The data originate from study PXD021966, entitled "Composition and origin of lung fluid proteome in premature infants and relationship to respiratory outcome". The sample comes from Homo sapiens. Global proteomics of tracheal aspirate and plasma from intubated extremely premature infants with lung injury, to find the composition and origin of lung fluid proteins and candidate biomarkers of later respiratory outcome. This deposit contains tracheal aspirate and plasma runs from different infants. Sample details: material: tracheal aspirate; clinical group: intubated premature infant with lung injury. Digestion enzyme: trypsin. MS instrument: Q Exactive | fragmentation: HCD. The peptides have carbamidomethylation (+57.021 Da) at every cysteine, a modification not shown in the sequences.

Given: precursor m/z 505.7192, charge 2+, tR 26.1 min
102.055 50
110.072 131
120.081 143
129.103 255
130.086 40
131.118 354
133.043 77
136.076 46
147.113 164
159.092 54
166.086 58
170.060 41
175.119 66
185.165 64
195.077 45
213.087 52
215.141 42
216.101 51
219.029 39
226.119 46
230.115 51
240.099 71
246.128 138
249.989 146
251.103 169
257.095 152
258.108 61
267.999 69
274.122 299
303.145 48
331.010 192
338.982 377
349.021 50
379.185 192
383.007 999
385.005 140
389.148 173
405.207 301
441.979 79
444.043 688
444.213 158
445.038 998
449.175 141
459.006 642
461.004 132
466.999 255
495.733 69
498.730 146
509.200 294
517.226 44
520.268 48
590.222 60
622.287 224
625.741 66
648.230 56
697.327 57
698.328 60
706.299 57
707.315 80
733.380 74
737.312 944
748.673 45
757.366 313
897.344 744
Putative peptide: ICDISCDK [very strong, 99%]
Mods: only the fixed ones
Precursor mass error: +2.9 ppm
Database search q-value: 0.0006
Protein: Alpha-lactalbumin (LALBA, P00709)
Location: 91-98
Taxon: Homo sapiens
Neutral mass: 1009.424 Da
Cleavage: one end was not made by the enzyme
Order not fixed by the main ion series: S5-D7
Assignments:
737.312,y(6)
897.344,y(7)
274.122,b(2)
509.200,y(4)
129.103,y(1)-H2O
622.287,y(5)
389.148,b(3)
147.113,y(1)
449.175,y(7)++
246.128,a(2)
133.043,immonium C(cam)
130.086,y(1)-NH3